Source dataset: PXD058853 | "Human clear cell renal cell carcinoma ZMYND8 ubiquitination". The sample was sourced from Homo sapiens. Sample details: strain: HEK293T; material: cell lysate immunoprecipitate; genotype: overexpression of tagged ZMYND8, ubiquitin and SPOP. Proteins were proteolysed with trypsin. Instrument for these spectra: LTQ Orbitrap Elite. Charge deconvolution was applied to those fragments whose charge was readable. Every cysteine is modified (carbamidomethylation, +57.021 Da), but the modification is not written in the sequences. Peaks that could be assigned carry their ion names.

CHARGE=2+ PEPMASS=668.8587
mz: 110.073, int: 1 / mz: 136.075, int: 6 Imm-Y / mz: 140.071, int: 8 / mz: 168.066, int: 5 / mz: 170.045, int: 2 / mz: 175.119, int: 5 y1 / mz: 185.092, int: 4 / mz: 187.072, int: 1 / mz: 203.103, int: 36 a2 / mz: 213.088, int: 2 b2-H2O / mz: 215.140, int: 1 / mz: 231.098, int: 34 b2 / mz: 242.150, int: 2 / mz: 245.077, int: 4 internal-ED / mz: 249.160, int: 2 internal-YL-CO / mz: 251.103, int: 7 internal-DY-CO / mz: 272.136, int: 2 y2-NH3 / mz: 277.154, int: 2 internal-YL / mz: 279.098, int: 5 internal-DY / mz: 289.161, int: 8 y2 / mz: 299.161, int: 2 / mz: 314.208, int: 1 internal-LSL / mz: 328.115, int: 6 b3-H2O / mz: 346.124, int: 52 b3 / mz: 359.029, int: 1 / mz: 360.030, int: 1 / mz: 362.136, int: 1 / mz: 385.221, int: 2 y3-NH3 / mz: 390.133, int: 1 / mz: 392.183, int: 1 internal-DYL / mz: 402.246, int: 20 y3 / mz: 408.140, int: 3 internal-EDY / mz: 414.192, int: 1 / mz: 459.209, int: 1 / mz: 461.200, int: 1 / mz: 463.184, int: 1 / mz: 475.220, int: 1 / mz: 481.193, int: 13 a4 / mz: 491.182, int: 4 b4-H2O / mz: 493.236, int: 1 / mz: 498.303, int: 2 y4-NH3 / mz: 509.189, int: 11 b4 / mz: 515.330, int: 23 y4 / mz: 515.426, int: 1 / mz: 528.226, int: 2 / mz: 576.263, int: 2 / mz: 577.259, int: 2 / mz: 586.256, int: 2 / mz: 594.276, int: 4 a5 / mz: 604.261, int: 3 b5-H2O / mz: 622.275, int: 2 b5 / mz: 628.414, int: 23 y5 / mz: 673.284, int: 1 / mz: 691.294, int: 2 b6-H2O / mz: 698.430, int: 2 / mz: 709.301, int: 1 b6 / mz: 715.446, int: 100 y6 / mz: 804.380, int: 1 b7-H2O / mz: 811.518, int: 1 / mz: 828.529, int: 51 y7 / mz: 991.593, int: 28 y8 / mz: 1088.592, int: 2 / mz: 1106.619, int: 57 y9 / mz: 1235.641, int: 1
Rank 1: TEDYLSLILNR
Confidence: very high
Chemical formula: C59H97N15O20
Error: -0.4 ppm
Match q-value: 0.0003
Protein: Albumin (ALB, P02769)
Species: Bos taurus
Precursor neutral mass: 1335.703 Da
Cleavage: one end was not made by the enzyme